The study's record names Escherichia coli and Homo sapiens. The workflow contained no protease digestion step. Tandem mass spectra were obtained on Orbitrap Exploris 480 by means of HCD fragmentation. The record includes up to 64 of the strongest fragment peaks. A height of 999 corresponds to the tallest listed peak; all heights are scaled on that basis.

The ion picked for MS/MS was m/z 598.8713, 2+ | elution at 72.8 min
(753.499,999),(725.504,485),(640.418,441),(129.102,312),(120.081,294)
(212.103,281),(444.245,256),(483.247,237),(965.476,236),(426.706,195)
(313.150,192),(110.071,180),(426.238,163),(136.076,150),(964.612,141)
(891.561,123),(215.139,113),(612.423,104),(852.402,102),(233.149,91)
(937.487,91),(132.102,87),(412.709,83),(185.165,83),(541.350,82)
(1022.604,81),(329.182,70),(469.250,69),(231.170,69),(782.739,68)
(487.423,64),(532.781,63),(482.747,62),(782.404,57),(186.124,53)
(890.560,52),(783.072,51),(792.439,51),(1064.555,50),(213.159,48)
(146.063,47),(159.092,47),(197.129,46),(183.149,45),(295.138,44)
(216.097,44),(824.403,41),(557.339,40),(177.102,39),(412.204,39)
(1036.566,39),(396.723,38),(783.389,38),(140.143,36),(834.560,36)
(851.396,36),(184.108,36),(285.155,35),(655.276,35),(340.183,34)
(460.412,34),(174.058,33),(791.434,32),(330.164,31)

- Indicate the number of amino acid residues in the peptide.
  11 residues.

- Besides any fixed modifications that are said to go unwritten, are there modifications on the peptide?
  None to report.

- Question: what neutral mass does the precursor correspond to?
  Taking the proton mass 1.00728 off the m/z and then multiplying by 2 gives 1195.728 Da.

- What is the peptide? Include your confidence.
  ARSLLVIPNTL
Estimated confidence: 0.99

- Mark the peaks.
  y1 (132.102), y2-H2O (215.139), y2 (233.149), int(PNT) (313.150), y3-H2O (329.182), y3-NH3 (330.164), y4-H2O (426.238), y4 (444.245), b5 (541.350), y5 (557.339), a6 (612.423), b6 (640.418), a7 (725.504), b7 (753.499), b9 (964.612)

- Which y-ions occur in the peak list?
  y1, y2, y4 and y5.

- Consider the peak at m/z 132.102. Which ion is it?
  m/z 132.102, ion y1, the last residue (L), charge 1+.

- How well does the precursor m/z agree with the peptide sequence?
  That is an error of -0.7 ppm, since the calculated m/z is 598.8717.